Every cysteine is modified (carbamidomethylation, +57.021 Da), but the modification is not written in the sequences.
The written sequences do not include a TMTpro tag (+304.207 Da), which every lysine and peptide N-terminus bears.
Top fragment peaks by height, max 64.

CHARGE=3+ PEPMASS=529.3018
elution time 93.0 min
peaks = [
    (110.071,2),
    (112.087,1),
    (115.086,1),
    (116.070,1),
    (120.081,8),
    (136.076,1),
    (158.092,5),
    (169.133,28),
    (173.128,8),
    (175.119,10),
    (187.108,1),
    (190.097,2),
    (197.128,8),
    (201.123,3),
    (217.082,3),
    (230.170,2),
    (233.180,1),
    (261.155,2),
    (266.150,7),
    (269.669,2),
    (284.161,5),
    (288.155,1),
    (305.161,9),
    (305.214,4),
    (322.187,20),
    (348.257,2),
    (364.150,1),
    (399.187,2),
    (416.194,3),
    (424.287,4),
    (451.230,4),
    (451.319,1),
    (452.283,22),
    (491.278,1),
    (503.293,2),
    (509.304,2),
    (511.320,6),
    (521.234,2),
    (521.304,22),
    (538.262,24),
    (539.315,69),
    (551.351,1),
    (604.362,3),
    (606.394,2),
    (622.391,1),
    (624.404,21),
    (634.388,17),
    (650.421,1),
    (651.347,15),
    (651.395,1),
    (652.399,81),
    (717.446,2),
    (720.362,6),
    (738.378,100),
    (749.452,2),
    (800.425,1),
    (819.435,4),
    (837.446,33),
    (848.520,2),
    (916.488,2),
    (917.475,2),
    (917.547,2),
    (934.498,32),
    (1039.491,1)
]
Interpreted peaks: 175.119 (y1) | 322.187 (y2) | 451.230 (y3) | 538.262 (y4) | 651.347 (y5) | 738.378 (y6) | 837.446 (y7) | 934.498 (y8) | 452.283 (b1) | 539.315 (b2) | 652.399 (b3) | 749.452 (b4) | 848.520 (b5) | 158.092 (y1-17) | 305.161 (y2-17) | 521.234 (y4-17) | 720.362 (y6-18) | 819.435 (y7-18) | 916.488 (y8-18) | 917.475 (y8-17) | 521.304 (b2-18) | 634.388 (b3-18) | 917.547 (b6-18) | 424.287 (a1) | 511.320 (a2) | 624.404 (a3) | 169.133 (internal PV-28) | 173.128 (internal SL-28) | 187.108 (internal VS) | 197.128 (internal PV) | 201.123 (internal SL) | 217.082 (internal SE) | 266.150 (internal PVS-18) | 284.161 (internal PVS) | 288.155 (internal SLS) | 364.150 (internal SEF) | 112.087 (Imm-R-17) | 120.081 (Imm-F) | 305.214 (tag ion)
Matches:
  FSLPVSLSEFR (99%)
Mods: only the fixed ones
Chemical formula: C68[13C]7H117N15[15N]2O20
Calculated mass: 1584.8836 Da
Source protein: GATOR complex protein NPRL3 (Nprl3, A0A8I6AV56)
Location: 381-391
Species: Rattus norvegicus

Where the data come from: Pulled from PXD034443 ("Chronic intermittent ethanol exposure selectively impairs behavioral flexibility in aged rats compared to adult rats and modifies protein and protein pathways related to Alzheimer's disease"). The sample comes from Rattus norvegicus. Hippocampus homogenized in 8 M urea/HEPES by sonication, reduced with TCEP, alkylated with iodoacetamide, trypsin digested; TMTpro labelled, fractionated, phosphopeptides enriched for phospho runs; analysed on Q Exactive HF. Conditions of this sample: material: hippocampus; time: aged (70 weeks old at start); tmt mix: ethanol gavage and water gavage rats; fraction: 5. Peptides were generated by digestion with trypsin. The mass spectrometer was Q Exactive HF.